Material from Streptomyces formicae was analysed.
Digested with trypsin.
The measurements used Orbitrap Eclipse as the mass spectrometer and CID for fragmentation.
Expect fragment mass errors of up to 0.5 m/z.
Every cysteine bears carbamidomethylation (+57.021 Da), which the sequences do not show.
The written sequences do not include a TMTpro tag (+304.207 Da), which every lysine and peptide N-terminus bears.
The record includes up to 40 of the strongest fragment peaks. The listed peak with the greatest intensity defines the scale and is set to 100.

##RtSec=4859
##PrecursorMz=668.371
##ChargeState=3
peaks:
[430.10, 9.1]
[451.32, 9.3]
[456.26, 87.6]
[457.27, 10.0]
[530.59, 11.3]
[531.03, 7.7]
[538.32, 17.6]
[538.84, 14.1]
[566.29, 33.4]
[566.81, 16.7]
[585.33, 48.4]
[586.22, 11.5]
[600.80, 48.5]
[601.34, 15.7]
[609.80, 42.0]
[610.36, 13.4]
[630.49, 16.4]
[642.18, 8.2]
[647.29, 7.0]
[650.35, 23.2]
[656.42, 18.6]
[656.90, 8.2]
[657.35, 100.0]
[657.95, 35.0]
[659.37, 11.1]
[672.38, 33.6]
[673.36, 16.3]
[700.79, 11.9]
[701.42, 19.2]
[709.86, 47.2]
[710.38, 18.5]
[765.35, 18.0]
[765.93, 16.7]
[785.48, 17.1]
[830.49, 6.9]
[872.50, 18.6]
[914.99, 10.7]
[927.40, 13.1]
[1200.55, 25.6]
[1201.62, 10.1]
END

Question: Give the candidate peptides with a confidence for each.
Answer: VLLAEDDASISEPLAR [99%]

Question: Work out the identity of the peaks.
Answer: [(456.26, "y4"), (585.33, "y5"), (672.38, "y6"), (785.48, "y7"), (872.50, "y8"), (630.49, "b3"), (701.42, "b4"), (830.49, "b5"), (531.03, "b7++"), (566.29, "b8++"), (609.80, "b9++"), (709.86, "b11++"), (914.99, "b15++"), (600.80, "b9-H2O++"), (657.35, "b10-H2O++"), (457.27, "y4 13C"), (586.22, "y5 13C"), (673.36, "y6 13C")]

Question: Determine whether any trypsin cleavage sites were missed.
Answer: Zero missed sites.